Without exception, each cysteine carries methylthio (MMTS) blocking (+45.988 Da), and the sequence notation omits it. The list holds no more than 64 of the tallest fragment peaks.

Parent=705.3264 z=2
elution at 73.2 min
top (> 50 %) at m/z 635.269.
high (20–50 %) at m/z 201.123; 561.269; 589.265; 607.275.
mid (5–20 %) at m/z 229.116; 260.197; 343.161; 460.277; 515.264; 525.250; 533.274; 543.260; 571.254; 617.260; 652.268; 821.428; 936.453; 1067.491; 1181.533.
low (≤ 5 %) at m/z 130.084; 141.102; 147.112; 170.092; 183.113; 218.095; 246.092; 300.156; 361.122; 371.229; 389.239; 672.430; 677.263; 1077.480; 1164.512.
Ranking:
1. DLNMDCIVAEIK [0.99]
Molecular formula: C58H100N14O20S3 | Calculated mass: 1408.6400 Da | Precursor mass error: -1.3 ppm | Explained intensity: 38% | Cleavages seen: 9 of 11 | Measured neutral mass: 1408.638 Da | Residues whose order the peaks leave open: D1-L2, I7-V8
Ion assignments:
- 130.084: y1-NH3
- 147.112: y1
- 201.123: a2
- 229.116: b2
- 260.197: y2
- 300.156: internal-VAE
- 343.161: b3
- 371.229: y3-H2O
- 389.239: y3
- 460.277: y4
- 525.250: y9-H2O++
- 672.430: y6
- 821.428: y7
- 936.453: y8
- 1067.491: y9
- 1164.512: y10-NH3
- 1181.533: y10

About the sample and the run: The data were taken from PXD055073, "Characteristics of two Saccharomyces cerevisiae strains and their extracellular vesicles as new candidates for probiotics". Organism of origin: Saccharomyces cerevisiae. The peptides result from digestion with trypsin. Note that the instrument was Q Exactive.